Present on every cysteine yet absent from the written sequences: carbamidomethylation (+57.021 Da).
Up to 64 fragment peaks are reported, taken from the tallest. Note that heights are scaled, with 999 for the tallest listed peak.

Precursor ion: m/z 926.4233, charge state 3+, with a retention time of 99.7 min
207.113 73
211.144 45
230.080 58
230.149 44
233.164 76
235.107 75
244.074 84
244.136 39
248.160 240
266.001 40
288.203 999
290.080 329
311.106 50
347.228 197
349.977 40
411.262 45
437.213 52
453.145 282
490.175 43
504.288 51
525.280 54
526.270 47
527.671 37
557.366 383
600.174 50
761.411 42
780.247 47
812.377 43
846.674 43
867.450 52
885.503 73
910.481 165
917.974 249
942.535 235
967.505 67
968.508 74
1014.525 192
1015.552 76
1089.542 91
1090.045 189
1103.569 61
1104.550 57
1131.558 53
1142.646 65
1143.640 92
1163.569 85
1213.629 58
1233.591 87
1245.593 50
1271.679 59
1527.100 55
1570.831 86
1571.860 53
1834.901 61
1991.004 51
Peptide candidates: no peptide assigned
Observed mass: 2776.248 Da

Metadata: The origin of the sample is Mus musculus. The study asks how Anks3 mediates cilia-dependent polycystin signaling in the kidney. Anks3 was immunoprecipitated from primary kidney cell cultures of an inducible Pkd1 conditional mouse line, with (Pkd1 knockout) or without (wild type) in vitro doxycycline induction, three mice each. The Anks3 interactors and phosphorylation changes were compared by label-free proteomics. The sample: strain: Pkd1 flox/flox; Pax8rtTA; TetOCre; material: primary kidney cell culture; extract: anti-Anks3 immunoprecipitate, 75 kDa gel band. The digesting enzyme was trypsin. Run on Q Exactive Plus.